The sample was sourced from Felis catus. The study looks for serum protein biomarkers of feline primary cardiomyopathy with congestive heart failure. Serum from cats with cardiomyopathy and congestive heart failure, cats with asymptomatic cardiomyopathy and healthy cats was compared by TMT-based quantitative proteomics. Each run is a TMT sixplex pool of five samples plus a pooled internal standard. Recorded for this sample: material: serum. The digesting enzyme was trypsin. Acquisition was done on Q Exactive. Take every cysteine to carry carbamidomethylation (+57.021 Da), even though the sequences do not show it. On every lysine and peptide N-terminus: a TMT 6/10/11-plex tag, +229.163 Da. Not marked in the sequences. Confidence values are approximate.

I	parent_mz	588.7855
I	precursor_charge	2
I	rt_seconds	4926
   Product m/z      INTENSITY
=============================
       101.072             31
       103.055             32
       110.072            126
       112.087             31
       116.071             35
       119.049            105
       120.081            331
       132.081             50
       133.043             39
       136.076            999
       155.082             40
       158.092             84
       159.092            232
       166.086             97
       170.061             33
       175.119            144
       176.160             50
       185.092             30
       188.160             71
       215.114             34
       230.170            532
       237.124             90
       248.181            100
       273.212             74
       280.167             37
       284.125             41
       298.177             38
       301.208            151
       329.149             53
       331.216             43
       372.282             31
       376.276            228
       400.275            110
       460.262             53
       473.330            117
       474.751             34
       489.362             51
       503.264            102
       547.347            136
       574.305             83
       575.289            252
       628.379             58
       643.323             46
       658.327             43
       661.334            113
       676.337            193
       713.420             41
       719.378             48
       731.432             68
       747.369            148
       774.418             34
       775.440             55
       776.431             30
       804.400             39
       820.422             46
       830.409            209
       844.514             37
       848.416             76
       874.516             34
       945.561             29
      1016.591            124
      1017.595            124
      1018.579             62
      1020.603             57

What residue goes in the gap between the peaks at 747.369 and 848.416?
Here the gap is 101.047, a match for threonine (T) with its residue mass of 101.048.

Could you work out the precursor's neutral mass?
1175.556 Da. Working: subtract the proton mass 1.00728 from the m/z, then multiply by 2.

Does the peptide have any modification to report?
No, none to report.

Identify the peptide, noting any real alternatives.
  TEDTATYF (99%)

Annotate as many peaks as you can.
y1+ +F at 166.086, y2+ +Y at 329.149, b1+ +T at 331.216, b2+ +E at 460.262, b3+ +D at 575.289, b4+ +T at 676.337, b5+ +A at 747.369, b6+ +T at 848.416, b4-H2O+ at 658.327, b6-H2O+ at 830.409, a5+ at 719.378, a6+ at 820.422, immonium F at 120.081, immonium Y at 136.076, cleaved tag at 230.170

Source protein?
IgH variable region (A0A291NGU4), residues 107 to 114 (not unique: other genes encoding it, 3).

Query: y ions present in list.
y1 and y2.

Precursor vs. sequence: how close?
Theoretical m/z 588.7847; mass error +1.3 ppm.

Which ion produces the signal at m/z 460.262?
The peak at m/z 460.262 belongs to b2+, i.e. the first 2 residues (TE), charge 1+.